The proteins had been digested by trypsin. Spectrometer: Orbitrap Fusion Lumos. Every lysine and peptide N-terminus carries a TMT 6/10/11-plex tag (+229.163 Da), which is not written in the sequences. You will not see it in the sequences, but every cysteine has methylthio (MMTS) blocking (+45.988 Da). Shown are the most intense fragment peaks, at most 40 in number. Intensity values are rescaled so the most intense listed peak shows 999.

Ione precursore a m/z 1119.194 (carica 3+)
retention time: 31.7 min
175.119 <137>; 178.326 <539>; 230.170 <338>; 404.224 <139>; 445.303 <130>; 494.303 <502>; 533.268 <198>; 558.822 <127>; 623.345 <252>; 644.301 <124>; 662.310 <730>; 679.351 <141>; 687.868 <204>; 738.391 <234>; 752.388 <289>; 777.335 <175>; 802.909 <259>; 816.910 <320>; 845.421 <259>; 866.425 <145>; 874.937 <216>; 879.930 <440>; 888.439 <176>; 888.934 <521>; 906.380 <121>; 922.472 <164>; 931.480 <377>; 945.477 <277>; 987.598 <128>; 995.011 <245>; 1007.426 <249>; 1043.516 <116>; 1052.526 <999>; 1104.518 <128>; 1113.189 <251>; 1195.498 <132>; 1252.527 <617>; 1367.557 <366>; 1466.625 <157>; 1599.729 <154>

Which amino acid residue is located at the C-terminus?
Arginine, i.e. R.

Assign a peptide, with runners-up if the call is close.
- KREDEEEEEGSIVN[Deamidated]GSTTEDEEQTR [confident, 99%]

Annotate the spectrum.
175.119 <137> y1; 178.326 <539> n/a; 230.170 <338> intact tag; 404.224 <139> y3; 445.303 <130> n/a; 494.303 <502> b4++; 533.268 <198> y4; 558.822 <127> b5++; 623.345 <252> b6++; 644.301 <124> y5-H2O; 662.310 <730> y5; 679.351 <141> b7-NH3++; 687.868 <204> b7++; 738.391 <234> n/a; 752.388 <289> b8++; 777.335 <175> y6; 802.909 <259> n/a; 816.910 <320> b9++; 845.421 <259> b10++; 866.425 <145> n/a; 874.937 <216> n/a; 879.930 <440> b11-H2O++; 888.439 <176> n/a; 888.934 <521> b11++; 906.380 <121> y7; 922.472 <164> n/a; 931.480 <377> n/a; 945.477 <277> b12++; 987.598 <128> b4; 995.011 <245> b13++; 1007.426 <249> y8; 1043.516 <116> b14-H2O++; 1052.526 <999> b14++; 1104.518 <128> n/a; 1113.189 <251> p-H2O+++; 1195.498 <132> y10; 1252.527 <617> y11; 1367.557 <366> y12; 1466.625 <157> y13; 1599.729 <154> n/a

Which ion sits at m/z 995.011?
m/z 995.011: b13++, the first 13 residues (KREDEEEEEGSIV), charge 2+.

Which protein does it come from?
Nexilin (Nexn, Q7TPW1), residues 485 to 509.